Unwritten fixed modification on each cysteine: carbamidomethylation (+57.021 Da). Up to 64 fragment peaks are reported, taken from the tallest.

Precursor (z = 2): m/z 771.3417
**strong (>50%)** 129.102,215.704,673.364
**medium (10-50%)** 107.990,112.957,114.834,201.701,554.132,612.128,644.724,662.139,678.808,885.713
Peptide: no peptide assigned
Measured neutral mass: 1540.669 Da

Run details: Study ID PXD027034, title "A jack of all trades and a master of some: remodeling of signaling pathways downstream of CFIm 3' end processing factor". Taxon: Homo sapiens. Recorded for this sample: material: cultured cells (cell line). Run on Q Exactive HF.